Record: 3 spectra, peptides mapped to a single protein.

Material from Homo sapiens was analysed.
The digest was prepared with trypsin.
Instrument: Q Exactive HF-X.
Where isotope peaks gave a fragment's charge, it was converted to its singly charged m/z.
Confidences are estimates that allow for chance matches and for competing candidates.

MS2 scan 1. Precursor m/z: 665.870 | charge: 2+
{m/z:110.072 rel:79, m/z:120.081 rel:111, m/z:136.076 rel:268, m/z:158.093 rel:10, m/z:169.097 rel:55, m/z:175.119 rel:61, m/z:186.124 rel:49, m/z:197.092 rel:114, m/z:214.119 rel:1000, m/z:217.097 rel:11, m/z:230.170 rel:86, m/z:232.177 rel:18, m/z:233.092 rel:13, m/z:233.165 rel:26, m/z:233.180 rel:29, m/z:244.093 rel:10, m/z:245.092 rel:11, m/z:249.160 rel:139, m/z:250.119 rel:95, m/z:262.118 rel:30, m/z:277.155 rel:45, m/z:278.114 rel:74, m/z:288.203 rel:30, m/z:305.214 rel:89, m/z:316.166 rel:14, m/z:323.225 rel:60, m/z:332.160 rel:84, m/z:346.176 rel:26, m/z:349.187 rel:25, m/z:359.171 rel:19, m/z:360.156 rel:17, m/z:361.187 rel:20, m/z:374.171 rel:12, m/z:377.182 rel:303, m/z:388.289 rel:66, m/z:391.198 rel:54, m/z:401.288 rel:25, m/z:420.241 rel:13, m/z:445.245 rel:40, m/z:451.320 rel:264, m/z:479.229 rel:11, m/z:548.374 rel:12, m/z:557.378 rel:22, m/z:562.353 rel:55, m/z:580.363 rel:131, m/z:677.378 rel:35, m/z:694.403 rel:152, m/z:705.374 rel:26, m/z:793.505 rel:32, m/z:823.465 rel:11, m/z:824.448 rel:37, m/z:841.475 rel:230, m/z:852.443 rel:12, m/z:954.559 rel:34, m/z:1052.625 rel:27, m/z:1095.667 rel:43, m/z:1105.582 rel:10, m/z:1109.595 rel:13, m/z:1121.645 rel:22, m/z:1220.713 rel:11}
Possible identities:
#1 VNYIFNEK[TMTpro] [secure]
Marked peaks: 120.08 = immonium F | 136.08 = immonium Y | 186.12 = a2 | 197.09 = b2-NH3 | 214.12 = b2 | 244.09 = int NE | 249.16 = int YI-CO | 250.12 = int NY-CO | 262.12 = int FN | 277.16 = int YI | 278.11 = int NY | 305.21 = cleaved tag | 349.19 = a3 | 359.17 = b3-H2O | 360.16 = b3-NH3 | 377.18 = b3 | 391.20 = int NYI | 451.32 = y1 | 562.35 = y2-H2O | 580.36 = y2 | 677.38 = y3-NH3 | 694.40 = y3 | 823.47 = y4-H2O | 824.45 = y4-NH3 | 841.48 = y4 | 954.56 = y5

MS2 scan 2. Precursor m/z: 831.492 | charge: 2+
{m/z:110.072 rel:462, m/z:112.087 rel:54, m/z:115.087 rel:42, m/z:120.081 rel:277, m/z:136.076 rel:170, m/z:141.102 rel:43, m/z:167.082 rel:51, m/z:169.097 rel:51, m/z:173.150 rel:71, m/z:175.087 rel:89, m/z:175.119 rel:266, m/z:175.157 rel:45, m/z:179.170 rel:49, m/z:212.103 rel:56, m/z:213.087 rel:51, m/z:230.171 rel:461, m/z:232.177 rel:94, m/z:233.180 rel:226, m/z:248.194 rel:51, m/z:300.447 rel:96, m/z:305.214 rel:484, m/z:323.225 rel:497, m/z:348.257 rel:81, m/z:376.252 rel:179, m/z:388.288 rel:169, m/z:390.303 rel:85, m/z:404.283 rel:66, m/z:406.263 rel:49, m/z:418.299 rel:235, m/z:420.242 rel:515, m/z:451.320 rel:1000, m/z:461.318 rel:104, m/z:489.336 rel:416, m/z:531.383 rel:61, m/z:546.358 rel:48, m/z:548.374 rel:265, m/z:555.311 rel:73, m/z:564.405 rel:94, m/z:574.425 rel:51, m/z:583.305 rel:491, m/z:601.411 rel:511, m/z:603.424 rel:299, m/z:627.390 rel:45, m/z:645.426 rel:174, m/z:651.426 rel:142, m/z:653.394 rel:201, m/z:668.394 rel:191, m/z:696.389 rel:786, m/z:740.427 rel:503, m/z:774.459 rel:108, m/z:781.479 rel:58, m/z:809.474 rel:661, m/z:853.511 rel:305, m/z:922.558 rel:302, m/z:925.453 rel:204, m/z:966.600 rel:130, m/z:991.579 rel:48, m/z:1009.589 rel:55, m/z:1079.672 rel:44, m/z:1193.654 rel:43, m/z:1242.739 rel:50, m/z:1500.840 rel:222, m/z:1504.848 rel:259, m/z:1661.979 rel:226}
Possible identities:
#1 [TMTpro]-DYIIISW[Oxidation]K[TMTpro] [probable]
Marked peaks: 136.08 = immonium Y | 305.21 = cleaved tag | 420.24 = b1 | 451.32 = y1 | 555.31 = a2 | 583.31 = b2 | 653.39 = y2 | 668.39 = a3 | 696.39 = b3 | 740.43 = y3 | 781.48 = a4 | 809.47 = b4 | 853.51 = y4 | 922.56 = b5 | 966.60 = y5 | 991.58 = b6-H2O | 1009.59 = b6 | 1079.67 = y6 | 1193.65 = b7-H2O | 1242.74 = y7 | 1661.98 = precursor

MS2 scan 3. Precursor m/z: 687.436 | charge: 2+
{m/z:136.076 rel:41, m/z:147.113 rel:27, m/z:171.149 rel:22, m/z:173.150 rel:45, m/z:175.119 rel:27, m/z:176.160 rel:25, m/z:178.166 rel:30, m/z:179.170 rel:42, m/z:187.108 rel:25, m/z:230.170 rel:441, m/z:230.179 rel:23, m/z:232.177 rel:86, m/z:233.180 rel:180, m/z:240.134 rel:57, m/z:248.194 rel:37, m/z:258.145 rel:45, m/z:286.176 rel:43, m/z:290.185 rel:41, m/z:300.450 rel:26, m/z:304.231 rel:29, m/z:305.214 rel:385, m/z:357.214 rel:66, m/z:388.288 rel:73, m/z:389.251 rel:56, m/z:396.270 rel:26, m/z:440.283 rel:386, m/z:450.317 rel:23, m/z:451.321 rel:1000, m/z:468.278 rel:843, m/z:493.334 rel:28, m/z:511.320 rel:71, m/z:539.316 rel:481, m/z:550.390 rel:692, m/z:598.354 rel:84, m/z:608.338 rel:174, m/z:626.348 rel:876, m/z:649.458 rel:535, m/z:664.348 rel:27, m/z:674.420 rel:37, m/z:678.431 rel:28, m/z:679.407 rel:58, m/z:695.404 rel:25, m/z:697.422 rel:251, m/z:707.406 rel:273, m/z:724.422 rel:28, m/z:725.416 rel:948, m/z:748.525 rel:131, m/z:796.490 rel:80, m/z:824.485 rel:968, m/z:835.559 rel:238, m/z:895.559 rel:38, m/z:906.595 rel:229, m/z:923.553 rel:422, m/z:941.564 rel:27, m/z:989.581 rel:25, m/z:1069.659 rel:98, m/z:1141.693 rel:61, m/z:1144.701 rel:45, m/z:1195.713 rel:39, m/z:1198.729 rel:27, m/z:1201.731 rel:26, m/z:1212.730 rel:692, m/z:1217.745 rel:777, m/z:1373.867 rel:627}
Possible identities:
#1 [TMTpro]-YASVVVK[TMTpro] [secure]
Marked peaks: 136.08 = immonium Y | 187.11 = int SV | 240.13 = int ASV-H2O | 258.15 = int ASV | 286.18 = int SVV | 305.21 = cleaved tag | 357.21 = int ASVV | 440.28 = a1 | 451.32 = y1 | 468.28 = b1 | 511.32 = a2 | 539.32 = b2 | 550.39 = y2 | 598.35 = a3 | 608.34 = b3-H2O | 626.35 = b3 | 649.46 = y3 | 678.43 = precursor-H2O++ | 697.42 = a4 | 707.41 = b4-H2O | 725.42 = b4 | 748.53 = y4 | 796.49 = a5 | 824.49 = b5 | 835.56 = y5 | 895.56 = a6 | 906.60 = y6 | 923.55 = b6 | 1373.87 = precursor

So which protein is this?
Myomesin-1 (MYOM1, P52179).